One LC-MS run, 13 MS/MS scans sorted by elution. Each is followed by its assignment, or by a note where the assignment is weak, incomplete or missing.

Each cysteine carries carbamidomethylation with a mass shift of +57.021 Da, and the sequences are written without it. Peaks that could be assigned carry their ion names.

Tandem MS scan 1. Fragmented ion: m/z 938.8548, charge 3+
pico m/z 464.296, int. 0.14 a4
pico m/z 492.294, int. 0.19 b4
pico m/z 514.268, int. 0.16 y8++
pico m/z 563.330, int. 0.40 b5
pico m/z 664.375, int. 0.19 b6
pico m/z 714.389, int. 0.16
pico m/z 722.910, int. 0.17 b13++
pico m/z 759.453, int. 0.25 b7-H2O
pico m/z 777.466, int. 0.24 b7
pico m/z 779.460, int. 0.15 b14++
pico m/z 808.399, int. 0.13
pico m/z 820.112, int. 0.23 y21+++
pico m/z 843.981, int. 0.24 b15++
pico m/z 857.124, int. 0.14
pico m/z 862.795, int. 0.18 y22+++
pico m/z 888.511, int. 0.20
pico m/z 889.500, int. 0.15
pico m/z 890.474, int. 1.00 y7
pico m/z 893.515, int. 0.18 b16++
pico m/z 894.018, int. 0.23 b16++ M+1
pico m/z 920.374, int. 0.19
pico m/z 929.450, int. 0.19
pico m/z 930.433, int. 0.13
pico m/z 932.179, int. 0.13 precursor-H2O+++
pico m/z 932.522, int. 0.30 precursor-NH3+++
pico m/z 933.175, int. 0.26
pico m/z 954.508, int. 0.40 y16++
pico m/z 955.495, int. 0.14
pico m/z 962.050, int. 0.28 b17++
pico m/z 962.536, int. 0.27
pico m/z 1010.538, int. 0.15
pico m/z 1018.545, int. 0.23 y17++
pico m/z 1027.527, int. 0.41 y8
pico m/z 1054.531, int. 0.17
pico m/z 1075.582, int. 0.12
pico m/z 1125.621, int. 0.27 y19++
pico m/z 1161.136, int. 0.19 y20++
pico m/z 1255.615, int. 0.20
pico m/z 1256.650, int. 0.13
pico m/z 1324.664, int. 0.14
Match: LLQHATIKPVTNQIEVHPYLNQQK at M+2 (0.90)
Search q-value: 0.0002 | Protein: NADP-dependent oxidoreductase domain-containing protein (PSYICH_LOCUS6027, A0A9P0CJZ4) | Protein positions: 172-195 | Order not shown by the fragments: P9-Q13, P18-K24

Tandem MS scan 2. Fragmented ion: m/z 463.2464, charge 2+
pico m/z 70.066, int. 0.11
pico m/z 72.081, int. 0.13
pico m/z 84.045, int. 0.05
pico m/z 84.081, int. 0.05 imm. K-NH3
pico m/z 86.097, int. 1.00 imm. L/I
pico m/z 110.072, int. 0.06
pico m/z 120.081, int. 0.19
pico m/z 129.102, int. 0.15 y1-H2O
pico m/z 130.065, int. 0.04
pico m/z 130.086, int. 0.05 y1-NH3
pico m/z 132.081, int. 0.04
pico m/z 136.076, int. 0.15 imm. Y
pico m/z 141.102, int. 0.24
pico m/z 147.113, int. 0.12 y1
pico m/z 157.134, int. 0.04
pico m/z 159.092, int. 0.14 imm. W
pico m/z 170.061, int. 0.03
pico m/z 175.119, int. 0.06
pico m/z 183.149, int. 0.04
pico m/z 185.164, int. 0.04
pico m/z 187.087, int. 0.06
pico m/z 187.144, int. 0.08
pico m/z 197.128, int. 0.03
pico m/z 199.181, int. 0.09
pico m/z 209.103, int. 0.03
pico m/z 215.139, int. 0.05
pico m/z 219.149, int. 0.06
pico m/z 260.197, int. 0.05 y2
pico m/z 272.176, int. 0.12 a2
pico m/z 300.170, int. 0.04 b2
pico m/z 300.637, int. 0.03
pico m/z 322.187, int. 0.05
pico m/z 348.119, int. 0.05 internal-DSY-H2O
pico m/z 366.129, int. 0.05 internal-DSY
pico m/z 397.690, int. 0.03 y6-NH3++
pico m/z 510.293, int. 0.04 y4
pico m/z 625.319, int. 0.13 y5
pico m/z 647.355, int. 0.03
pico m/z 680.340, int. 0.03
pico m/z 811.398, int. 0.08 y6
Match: LWDSYIK at M+1 (0.98)
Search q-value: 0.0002 | Protein: Pre-mRNA-processing factor 39 (PSYICH_LOCUS14912, A0A9P0D548) | Protein positions: 684-690 | Order not shown by the fragments: S4-Y5

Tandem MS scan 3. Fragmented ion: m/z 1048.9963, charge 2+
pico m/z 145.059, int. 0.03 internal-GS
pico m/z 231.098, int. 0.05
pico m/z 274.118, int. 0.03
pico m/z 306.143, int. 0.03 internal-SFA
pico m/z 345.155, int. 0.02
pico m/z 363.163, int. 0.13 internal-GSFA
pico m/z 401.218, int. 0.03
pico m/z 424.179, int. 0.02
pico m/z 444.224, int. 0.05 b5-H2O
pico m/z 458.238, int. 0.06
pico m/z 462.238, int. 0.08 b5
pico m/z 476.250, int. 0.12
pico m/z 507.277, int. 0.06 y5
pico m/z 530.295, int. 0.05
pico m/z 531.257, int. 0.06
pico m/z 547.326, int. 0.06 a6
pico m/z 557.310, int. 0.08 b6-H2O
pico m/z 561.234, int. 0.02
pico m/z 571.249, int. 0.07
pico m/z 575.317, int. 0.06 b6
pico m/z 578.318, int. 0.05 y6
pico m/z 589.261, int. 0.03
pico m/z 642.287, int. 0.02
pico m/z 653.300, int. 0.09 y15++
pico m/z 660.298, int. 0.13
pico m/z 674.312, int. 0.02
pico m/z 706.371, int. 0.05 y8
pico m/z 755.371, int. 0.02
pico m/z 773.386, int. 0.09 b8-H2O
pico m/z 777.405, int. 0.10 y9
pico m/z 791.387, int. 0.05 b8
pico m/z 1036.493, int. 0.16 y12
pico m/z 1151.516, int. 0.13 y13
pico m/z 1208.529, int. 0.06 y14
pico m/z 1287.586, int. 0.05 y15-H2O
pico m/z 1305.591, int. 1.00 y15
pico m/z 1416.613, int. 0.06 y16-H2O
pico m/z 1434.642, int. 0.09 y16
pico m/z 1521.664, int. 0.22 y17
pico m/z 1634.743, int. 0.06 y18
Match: VGSFALSEPGN(+0.98)GSDAGAASTTAK at M+1 (0.90)
Protein: Short-chain specific acyl-CoA dehydrogenase, mitochondrial (PSYICH_LOCUS10428, A0A9P0GGQ0) | Protein positions: 141-163 | Order not shown by the fragments: V1-A5, G12-D14, G16-A17, S19-K23

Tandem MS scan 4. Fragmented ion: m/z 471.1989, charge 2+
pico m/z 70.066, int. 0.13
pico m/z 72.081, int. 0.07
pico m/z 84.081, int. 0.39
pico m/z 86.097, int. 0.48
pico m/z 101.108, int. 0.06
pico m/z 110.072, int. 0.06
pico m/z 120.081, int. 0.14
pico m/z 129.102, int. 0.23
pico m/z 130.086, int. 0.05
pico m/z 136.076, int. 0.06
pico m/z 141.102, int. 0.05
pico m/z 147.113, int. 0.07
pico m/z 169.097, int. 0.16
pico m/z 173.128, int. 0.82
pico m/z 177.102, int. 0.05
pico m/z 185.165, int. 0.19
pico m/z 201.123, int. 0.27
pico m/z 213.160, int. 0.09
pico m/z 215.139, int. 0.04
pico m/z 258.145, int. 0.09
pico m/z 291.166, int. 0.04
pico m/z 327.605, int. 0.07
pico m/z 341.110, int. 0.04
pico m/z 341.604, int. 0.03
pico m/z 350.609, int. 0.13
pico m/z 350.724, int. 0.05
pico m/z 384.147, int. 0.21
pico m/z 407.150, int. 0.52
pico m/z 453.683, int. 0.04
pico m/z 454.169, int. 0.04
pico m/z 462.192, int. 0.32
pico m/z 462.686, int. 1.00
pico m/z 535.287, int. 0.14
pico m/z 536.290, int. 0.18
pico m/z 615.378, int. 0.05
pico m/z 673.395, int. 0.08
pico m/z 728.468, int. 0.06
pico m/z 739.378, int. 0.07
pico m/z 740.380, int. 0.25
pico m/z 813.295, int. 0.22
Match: unassigned

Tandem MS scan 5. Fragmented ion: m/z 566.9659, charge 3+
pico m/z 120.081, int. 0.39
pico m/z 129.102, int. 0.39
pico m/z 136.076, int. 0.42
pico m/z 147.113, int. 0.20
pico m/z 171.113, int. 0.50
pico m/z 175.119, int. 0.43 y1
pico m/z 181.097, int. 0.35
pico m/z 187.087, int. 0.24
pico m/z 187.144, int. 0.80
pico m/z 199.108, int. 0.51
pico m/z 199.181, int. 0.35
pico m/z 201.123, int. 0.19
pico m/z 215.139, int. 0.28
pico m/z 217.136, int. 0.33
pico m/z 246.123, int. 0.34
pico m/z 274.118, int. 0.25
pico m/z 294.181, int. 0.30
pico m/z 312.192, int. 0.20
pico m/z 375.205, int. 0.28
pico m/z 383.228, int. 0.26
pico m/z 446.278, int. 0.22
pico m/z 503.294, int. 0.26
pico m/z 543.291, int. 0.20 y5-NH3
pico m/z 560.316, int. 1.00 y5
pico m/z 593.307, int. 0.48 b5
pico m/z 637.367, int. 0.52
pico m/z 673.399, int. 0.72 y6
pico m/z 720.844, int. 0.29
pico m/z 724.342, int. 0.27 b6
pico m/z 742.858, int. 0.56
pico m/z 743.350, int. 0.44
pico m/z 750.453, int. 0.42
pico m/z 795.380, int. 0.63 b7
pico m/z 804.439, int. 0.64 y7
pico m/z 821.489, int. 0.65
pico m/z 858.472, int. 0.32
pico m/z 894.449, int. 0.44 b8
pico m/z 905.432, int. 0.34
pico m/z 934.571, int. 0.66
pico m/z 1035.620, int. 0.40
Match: IHENVMAVMINTLGR at M+1 (0.99)
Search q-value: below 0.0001 | Protein: Ryanodine receptor (PSYICH_LOCUS13587, A0A9P0D3I1) | Protein positions: 2285-2299 | Order not shown by the fragments: I1-V5, N11-G14

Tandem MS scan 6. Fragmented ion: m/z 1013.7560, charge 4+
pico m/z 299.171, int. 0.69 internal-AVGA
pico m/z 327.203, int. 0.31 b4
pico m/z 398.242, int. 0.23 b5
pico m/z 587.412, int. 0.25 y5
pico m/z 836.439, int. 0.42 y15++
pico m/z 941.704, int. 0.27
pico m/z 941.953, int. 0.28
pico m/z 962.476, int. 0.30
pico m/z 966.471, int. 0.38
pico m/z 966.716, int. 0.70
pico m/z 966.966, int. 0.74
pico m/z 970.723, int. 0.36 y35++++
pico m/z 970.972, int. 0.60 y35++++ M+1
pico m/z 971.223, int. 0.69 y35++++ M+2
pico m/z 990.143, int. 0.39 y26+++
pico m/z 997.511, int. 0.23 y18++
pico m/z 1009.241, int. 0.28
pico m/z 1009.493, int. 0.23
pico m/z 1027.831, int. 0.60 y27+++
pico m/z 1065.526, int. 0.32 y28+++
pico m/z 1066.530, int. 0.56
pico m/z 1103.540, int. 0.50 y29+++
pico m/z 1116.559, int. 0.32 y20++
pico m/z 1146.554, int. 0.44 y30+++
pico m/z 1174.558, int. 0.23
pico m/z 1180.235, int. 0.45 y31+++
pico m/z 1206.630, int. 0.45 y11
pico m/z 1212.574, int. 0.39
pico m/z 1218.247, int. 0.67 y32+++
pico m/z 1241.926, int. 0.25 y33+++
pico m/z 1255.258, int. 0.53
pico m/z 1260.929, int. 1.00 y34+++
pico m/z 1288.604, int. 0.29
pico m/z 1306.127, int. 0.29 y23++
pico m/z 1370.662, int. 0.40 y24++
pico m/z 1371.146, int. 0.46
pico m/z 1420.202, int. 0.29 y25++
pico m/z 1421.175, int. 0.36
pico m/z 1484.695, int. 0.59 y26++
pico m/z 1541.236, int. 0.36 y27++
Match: VAVGANTENLIEVESEYTHANHPRPDGFGENDLTLLK at M+2 (0.85)
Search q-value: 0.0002 | Protein: Peptidase S1 domain-containing protein (PSYICH_LOCUS1643, A0A9P0CAT5) | Protein positions: 82-118 | Order not shown by the fragments: V1-A2, S15-Y17, T18-H19, A20-H22, P23-D26, G27-D32, L33-K37

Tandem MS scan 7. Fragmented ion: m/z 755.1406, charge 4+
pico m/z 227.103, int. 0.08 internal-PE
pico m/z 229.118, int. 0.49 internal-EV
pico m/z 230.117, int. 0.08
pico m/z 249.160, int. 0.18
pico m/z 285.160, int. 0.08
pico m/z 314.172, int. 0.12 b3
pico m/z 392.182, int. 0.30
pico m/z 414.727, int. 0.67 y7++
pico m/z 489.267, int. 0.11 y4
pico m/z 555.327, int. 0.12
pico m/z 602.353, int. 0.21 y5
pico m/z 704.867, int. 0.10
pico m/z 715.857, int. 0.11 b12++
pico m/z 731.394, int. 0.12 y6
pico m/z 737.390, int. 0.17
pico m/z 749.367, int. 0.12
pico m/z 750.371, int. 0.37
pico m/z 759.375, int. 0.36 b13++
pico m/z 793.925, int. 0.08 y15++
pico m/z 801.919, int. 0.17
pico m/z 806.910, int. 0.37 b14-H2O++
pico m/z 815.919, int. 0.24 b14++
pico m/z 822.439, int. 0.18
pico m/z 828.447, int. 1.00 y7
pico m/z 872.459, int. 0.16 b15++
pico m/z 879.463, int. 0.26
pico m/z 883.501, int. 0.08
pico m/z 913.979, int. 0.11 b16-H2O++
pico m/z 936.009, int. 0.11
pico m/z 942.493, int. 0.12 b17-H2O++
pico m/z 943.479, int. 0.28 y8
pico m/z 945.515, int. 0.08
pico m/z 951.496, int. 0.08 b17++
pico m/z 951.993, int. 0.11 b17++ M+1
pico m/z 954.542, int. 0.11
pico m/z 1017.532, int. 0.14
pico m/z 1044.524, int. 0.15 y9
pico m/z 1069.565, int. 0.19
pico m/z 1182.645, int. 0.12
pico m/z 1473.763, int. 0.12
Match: LAEVIEHLHVECSILTGATDPEIDNIK at M+1 (0.90)
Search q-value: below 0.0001 | Protein: Uncharacterized protein (PSYICH_LOCUS7876, A0A9P0CPV1) | Protein positions: 76-102 | Order not shown by the fragments: L1-E3, V4-C12, T16-G17, D24-K27

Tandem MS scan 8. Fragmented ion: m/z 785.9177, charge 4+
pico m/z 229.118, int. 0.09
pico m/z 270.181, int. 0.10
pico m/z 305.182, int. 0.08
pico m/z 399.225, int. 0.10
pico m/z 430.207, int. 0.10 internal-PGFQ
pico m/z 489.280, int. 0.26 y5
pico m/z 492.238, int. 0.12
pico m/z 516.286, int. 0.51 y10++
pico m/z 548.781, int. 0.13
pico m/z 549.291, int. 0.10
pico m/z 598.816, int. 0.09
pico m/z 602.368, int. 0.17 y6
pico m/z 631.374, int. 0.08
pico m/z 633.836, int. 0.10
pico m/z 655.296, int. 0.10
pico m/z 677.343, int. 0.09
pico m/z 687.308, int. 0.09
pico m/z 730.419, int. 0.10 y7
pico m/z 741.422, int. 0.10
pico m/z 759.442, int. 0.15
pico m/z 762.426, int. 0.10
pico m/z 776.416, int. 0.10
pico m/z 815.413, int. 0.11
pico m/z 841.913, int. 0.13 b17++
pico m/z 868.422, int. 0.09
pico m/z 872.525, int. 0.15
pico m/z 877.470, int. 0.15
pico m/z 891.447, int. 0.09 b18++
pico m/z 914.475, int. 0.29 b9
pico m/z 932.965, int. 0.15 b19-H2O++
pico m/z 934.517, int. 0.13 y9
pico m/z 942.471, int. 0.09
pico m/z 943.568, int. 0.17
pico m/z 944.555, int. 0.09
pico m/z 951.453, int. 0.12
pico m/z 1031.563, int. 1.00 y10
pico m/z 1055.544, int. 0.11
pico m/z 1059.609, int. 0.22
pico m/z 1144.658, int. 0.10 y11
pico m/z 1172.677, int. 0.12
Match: VKPSTGCLAPGESANVNVTLLPGFQLGGLSR at M+1 (0.65); or VKPSTGCLAPGESAN(+0.98)VNVTLLPGFQLGGLSR (0.05); or VKPSTGCLAPGESANVN(+0.98)VTLLPGFQLGGLSR (0.05)

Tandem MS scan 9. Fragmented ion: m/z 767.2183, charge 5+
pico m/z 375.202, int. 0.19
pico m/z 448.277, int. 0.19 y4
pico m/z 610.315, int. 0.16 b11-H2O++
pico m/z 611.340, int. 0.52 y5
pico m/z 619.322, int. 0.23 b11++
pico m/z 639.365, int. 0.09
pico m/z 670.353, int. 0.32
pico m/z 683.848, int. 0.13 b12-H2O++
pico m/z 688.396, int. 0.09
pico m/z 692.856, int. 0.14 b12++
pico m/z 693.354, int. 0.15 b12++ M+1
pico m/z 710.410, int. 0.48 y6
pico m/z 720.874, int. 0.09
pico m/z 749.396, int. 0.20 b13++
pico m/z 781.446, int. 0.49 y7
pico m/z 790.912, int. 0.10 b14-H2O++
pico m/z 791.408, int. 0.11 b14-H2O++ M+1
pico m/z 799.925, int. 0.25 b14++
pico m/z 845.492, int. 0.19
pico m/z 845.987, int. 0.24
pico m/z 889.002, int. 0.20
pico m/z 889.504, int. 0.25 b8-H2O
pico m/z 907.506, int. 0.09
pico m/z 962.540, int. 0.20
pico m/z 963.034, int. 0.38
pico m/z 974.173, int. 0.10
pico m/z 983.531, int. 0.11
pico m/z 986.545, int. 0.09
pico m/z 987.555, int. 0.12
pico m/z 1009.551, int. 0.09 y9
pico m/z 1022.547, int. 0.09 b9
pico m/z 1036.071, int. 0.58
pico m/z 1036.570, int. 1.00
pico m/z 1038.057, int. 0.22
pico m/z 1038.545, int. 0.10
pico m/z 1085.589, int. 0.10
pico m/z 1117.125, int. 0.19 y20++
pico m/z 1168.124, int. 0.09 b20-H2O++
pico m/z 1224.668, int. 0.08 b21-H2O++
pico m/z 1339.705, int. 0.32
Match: KHNIIMAVDNTFLTPYLQRPLDLGADLAVYSLTK at M+1 (0.85)
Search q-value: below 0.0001 | Protein: cystathionine gamma-lyase (PSYICH_LOCUS1397, A0A9P0CIG1) | Protein positions: 182-215 | Order not shown by the fragments: K1-D9, N10-T11, P15-A25, D26-L27, S31-K34

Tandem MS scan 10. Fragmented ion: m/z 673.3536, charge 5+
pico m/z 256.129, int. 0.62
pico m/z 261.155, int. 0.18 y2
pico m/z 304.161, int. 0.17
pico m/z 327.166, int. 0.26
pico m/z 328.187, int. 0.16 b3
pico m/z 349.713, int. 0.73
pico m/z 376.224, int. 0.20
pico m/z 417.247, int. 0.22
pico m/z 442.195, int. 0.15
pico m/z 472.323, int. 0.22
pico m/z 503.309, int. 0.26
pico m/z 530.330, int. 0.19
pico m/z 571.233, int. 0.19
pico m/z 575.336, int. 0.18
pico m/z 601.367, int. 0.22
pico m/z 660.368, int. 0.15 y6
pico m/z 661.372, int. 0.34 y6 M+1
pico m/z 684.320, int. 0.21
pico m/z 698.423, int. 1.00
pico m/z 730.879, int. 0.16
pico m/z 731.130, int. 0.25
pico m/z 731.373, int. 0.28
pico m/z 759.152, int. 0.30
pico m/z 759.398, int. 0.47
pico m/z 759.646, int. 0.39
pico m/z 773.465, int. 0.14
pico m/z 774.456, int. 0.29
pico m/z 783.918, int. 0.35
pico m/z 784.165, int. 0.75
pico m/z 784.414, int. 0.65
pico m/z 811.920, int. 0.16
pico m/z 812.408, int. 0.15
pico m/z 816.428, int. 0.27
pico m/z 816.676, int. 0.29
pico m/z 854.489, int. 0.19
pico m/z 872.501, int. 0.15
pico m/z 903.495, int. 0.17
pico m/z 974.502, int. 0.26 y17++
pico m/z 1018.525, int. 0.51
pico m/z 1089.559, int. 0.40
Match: VEVLDSVDKLESVAHQLNTEIMHLTNAINK at M+2 (0.30); or VEVLDSVDKLESVAHQLN(+0.98)TEIMHLTNAINK at M+1 (0.20); or VEVLDSVDKLESVAHQ(+0.98)LNTEIMHLTNAINK at M+1 (0.05)
The extra dalton could be deamidation or an isotope peak.

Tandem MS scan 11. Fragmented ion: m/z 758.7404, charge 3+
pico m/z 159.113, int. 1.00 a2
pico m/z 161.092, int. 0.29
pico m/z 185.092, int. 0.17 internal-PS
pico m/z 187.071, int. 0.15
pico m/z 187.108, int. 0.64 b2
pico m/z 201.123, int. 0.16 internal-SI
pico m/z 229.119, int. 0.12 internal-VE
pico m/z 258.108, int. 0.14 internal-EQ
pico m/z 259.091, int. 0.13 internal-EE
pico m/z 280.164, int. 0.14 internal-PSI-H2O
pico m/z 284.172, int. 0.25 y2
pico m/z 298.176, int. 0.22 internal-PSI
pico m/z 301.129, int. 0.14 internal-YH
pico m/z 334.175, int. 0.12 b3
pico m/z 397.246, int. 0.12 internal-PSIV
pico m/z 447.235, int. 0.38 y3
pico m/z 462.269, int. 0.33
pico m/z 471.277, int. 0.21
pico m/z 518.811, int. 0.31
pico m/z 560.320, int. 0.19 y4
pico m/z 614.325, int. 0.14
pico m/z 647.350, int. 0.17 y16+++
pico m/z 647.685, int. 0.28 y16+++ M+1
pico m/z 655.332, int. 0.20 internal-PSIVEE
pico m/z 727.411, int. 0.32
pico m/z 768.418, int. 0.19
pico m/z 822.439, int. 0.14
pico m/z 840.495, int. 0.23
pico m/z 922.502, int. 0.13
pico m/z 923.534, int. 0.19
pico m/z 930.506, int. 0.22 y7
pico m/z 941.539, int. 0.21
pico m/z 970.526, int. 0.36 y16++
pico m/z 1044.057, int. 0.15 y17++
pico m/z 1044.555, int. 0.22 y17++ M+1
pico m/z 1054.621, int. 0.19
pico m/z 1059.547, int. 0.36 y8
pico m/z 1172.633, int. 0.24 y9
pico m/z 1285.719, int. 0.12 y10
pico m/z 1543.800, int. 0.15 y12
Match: SVFPSIVEELIEEQLIYHK at M+1 (0.99)
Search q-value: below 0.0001 | Protein: Terpene synthase (tps4, A0A140AZ74) | Protein positions: 58-76 | Order not shown by the fragments: S1-V2, P4-V7, E13-L15, H18-K19

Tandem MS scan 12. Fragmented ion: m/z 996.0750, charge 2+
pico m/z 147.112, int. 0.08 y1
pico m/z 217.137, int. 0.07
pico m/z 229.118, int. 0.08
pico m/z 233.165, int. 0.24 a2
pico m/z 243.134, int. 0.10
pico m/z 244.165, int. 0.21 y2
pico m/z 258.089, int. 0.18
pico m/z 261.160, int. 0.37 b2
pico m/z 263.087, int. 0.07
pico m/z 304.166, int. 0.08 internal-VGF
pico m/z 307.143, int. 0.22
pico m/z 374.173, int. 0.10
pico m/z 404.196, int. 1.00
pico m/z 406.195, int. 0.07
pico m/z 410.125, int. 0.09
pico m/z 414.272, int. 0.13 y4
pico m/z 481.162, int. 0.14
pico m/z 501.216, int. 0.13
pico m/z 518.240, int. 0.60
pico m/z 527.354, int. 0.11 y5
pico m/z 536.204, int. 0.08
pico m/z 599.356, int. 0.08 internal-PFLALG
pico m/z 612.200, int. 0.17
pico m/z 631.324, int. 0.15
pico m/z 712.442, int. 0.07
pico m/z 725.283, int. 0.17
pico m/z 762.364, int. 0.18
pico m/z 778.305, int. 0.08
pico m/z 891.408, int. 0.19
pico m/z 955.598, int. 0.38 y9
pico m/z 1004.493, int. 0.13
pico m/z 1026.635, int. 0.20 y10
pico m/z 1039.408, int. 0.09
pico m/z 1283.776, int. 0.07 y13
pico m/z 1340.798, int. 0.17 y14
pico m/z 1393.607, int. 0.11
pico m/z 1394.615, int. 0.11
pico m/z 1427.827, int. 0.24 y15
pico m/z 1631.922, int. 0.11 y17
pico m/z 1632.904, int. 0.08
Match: FLVGFSGGSLAPFLALGLPK (0.75)

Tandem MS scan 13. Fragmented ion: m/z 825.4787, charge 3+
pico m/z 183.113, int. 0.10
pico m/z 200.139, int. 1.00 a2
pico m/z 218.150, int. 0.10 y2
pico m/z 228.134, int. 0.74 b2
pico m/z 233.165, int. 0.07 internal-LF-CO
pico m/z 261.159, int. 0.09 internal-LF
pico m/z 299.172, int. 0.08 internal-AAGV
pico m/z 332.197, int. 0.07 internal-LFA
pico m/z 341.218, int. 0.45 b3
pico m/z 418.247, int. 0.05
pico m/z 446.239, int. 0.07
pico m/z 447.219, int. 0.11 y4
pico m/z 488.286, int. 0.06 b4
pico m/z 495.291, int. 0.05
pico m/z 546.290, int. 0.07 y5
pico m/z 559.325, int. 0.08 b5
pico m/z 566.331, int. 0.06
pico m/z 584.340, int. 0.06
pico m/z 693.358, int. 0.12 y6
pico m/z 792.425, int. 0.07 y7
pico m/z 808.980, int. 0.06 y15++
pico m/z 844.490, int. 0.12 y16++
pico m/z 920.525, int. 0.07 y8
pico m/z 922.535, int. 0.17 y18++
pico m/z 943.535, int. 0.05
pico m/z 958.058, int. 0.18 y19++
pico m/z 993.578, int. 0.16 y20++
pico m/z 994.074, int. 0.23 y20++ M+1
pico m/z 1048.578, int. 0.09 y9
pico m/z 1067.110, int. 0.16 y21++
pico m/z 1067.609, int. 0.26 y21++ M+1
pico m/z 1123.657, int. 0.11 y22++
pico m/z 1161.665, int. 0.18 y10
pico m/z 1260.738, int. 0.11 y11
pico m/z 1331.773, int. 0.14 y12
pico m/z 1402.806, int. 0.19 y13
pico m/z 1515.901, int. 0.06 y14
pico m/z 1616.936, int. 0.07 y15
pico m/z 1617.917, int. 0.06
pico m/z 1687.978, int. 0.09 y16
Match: NILFAAGVATLAAVIQKVFVNDAK at M+1 (0.99)
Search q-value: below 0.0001 | Protein: Mitochondrial cytochrome c oxidase subunit VIc/VIIs domain-containing protein (PSYICH_LOCUS12543, A0A9P0D9A0) | Protein positions: 25-48 | Order not shown by the fragments: N1-I2, G7-V8, N21-D22, A23-K24

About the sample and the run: The sample was prepared from Psylliodes chrysocephalus. Whole bodies of four females pooled, urea/thiourea extraction, chloroform/methanol precipitation, trypsin digestion in RapiGest, C18 StageTip cleanup; nano-LC reversed phase on Q Exactive HF, data-dependent top-10 HCD, label-free quantification in MaxQuant. Conditions of this sample: material: whole body, adult females (pool of 4). The enzyme used for digestion was trypsin. The fragments were produced by HCD.